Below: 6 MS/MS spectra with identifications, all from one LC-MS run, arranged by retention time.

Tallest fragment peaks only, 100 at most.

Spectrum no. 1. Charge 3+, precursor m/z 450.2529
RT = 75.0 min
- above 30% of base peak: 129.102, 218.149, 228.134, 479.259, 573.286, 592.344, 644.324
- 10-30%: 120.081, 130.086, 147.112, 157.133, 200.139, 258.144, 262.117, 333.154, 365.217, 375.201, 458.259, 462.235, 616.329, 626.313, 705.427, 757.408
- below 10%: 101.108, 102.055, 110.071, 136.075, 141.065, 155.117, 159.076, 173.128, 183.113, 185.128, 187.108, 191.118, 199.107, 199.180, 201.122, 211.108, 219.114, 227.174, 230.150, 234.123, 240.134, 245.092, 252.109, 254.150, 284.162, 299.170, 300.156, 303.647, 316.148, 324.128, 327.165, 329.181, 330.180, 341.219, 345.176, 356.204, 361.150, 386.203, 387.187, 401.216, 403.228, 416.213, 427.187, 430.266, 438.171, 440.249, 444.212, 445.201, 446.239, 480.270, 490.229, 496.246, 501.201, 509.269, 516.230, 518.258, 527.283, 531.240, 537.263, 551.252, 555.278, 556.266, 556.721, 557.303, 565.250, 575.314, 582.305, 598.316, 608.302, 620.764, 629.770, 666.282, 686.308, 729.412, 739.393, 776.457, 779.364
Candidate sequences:
* KESLDAILNFAK, very strong
Formula: C61H101N15O19
Ion assignments: 101.108 [a_1+], 102.055 [imm E], 120.081 [imm F], 129.102 [y_1-H2O+], 130.086 [y_1-NH3+], 147.112 [y_1+], 157.133 [internal AI-CO], 183.113 [y_3++], 185.128 [internal AI], 191.118 [internal FA-CO], 199.180 [internal IL-CO], 200.139 [y_2-H2O+], 201.122 [y_2-NH3+], 218.149 [y_2+], 219.114 [internal FA], 227.174 [internal IL], 228.134 [internal LN], 230.150 [a_2+], 234.123 [internal NF-CO], 240.134 [y_4++], 258.144 [b_2+], 262.117 [internal NF], 300.156 [internal LDA], 316.148 [internal SLD], 327.165 [b_3-H2O+], 333.154 [internal NFA], 341.219 [internal ILN], 345.176 [b_3+], 365.217 [y_3+], 375.201 [internal LNF], 387.187 [internal SLDA], 430.266 [a_4+], 440.249 [b_4-H2O+], 446.239 [internal LNFA], 458.259 [b_4+], 462.235 [y_4-NH3+], 479.259 [y_4+], 555.278 [b_5-H2O+], 557.303 [b_10-H2O++], 573.286 [b_5+], 575.314 [y_5-NH3+], 592.344 [y_5+], 616.329 [a_6+], 626.313 [b_6-H2O+], 644.324 [b_6+], 705.427 [y_6+], 729.412 [a_7+], 739.393 [b_7-H2O+], 757.408 [b_7+], 776.457 [y_7+]

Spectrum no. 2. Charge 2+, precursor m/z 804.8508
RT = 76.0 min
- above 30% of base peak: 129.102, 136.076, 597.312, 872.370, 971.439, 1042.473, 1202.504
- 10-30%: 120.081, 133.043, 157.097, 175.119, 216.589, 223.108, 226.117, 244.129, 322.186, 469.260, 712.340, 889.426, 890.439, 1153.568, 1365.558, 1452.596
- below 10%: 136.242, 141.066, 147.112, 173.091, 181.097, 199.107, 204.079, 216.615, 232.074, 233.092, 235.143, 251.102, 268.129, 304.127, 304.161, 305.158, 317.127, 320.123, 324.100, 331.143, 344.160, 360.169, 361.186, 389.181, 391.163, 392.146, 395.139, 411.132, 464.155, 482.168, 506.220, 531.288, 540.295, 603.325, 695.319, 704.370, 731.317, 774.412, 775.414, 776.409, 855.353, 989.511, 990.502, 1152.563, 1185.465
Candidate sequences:
* GVSYC(+57.02)AVC(+57.02)DGAFFR, very strong
Formula: C70H101N19O21S2
Ion assignments: 120.081 [imm F], 129.102 [a_2+], 133.043 [imm C(cam)], 136.076 [imm Y], 157.097 [b_2+], 175.119 [y_1+], 204.079 [internal C(+57.02)A-CO], 223.108 [internal SY-CO], 226.117 [b_3-H2O+], 232.074 [internal C(+57.02)A], 233.092 [internal SY-H2O], 244.129 [b_3+], 251.102 [internal SY], 305.158 [y_2-NH3+], 322.186 [y_2+], 324.100 [internal YC(+57.02)], 331.143 [internal C(+57.02)AV], 389.181 [b_4-H2O+], 391.163 [internal DGAF], 395.139 [internal YC(+57.02)A], 411.132 [internal SYC(+57.02)], 469.260 [y_3+], 482.168 [internal SYC(+57.02)A], 540.295 [y_4+], 597.312 [y_5+], 695.319 [y_6-NH3+], 712.340 [y_6+], 872.370 [y_7+], 971.439 [y_8+], 1042.473 [y_9+], 1202.504 [y_10+], 1365.558 [y_11+], 1452.596 [y_12+]

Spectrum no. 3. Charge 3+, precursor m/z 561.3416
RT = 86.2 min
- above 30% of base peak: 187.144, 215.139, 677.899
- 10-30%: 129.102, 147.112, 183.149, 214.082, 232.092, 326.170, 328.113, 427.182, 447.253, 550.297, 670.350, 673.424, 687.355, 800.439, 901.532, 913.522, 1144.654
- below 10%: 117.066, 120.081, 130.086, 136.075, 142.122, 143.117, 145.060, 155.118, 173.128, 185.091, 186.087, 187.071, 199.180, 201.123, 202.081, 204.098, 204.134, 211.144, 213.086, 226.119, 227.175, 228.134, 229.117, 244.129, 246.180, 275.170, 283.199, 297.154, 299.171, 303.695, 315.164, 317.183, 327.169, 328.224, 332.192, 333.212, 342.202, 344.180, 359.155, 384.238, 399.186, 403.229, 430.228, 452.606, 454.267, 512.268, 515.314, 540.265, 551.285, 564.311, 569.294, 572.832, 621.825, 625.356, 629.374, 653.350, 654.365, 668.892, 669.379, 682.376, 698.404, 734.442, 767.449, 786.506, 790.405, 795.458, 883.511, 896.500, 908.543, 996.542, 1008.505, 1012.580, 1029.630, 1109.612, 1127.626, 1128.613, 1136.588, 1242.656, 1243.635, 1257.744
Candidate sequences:
* TLIPLDKDLIINSVK, very strong
Formula: C77H136N18O23
Ion assignments: 129.102 [y_1-H2O+], 130.086 [y_1-NH3+], 147.112 [y_1+], 183.149 [internal IP-CO], 187.144 [a_2+], 199.180 [internal LI-CO], 201.123 [internal LD-CO], 202.081 [internal NS], 211.144 [internal IP], 215.139 [b_2+], 227.175 [internal LI], 228.134 [internal IN], 229.117 [internal LD], 244.129 [internal DK], 246.180 [y_2+], 297.154 [internal INS-H2O], 315.164 [internal INS], 326.170 [internal PLD], 328.224 [b_3+], 333.212 [y_3+], 342.202 [internal DLI], 359.155 [internal DKD], 430.228 [y_4-NH3+], 447.253 [y_4+], 454.267 [internal PLDK], 515.314 [y_9++], 564.311 [y_10-NH3++], 569.294 [internal PLDKD], 572.832 [y_10++], 629.374 [y_11++], 668.892 [y_12-H2O++], 669.379 [y_12-NH3++], 673.424 [y_6+], 677.899 [y_12++], 682.376 [internal PLDKDL], 734.442 [y_13++], 786.506 [y_7+], 896.500 [b_8+], 901.532 [y_8+], 1029.630 [y_9+], 1127.626 [y_10-NH3+], 1144.654 [y_10+], 1257.744 [y_11+]

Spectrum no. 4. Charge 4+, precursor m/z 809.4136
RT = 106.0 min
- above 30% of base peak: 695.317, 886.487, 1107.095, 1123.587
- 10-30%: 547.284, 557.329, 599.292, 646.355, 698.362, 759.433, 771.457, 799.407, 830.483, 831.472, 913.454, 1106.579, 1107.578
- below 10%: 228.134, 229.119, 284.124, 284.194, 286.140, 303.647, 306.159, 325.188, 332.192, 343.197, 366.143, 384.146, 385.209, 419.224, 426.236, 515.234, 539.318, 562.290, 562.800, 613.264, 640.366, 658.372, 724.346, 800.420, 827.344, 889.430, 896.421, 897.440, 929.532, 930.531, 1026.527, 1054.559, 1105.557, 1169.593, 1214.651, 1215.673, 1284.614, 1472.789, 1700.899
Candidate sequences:
* KDVTLTLDPADTNNVDGQTIPLNTVFNYR, strong
Formula: C141H224N38O49
Ion assignments: 228.134 [internal LN], 229.119 [internal LD], 284.124 [internal DPA], 325.188 [b_3-H2O+], 343.197 [b_3+], 426.236 [b_4-H2O+], 539.318 [b_5-H2O+], 557.329 [b_5+], 562.290 [y_9++], 599.292 [y_4+], 640.366 [b_6-H2O+], 658.372 [b_6+], 698.362 [y_5+], 771.457 [b_7+], 799.407 [y_6+], 886.487 [b_8+], 896.421 [y_7-NH3+], 913.454 [y_7+], 1026.527 [y_8+], 1054.559 [b_10+], 1105.557 [y_9-H2O+], 1123.587 [y_9+], 1169.593 [b_11+]
Probable co-eluting peptide: VLDGLNLDIEKGEVVALVGASGAGK (3+, m/z 808.78): 332.192 [y_4+], 385.209 [b_4+], 419.224 [y_5+], 547.284 [y_7+], 759.433 [y_9+]

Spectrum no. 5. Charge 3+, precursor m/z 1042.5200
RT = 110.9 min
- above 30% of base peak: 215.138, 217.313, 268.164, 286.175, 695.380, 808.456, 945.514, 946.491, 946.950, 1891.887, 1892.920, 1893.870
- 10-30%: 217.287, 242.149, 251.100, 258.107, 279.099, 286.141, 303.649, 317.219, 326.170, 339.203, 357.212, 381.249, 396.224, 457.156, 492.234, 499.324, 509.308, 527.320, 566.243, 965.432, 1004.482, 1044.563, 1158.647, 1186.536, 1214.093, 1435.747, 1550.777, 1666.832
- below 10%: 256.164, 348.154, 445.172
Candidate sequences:
* ALTLAGIDYTTNPEDDYDLVHINTYGLK, strong
Formula: C140H213N33O48
Ion assignments: 215.138 [internal LT], 242.149 [internal LAG], 251.100 [internal DY-CO], 268.164 [b_3-H2O+], 279.099 [internal DY], 286.141 [internal GID], 286.175 [b_3+], 317.219 [y_3+], 381.249 [b_4-H2O+], 396.224 [y_7-NH3++], 457.156 [internal PEDD], 499.324 [a_6+], 509.308 [b_6-H2O+], 527.320 [b_6+], 695.380 [y_6+], 808.456 [y_7+], 945.514 [y_8+], 1044.563 [y_9+], 1435.747 [y_12+], 1550.777 [y_13+], 1891.887 [y_16+]

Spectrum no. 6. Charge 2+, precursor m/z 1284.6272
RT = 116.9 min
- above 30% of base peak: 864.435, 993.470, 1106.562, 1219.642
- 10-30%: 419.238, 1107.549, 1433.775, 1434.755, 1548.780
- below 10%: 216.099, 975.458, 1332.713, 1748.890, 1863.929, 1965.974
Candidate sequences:
* STAENTTDSLDTLIIEPYANPFR, strong
Formula: C112H174N28O41
Ion assignments: 419.238 [y_3+], 864.435 [y_7+], 975.458 [y_8-H2O+], 993.470 [y_8+], 1106.562 [y_9+], 1219.642 [y_10+], 1332.713 [y_11+], 1433.775 [y_12+], 1548.780 [y_13+], 1748.890 [y_15+], 1863.929 [y_16+]

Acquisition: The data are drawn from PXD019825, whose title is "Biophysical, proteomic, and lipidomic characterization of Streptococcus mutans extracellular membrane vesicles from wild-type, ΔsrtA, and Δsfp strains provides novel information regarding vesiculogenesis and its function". The sample is from Streptococcus mutans serotype C. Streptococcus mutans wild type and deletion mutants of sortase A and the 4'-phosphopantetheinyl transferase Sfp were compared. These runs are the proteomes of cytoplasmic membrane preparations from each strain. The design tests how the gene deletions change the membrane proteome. Conditions of this sample: material: cytoplasmic membrane; medium: Terleckyj defined medium; genotype: srtA deletion. Proteolysis: trypsin. The instrument was Q Exactive HF.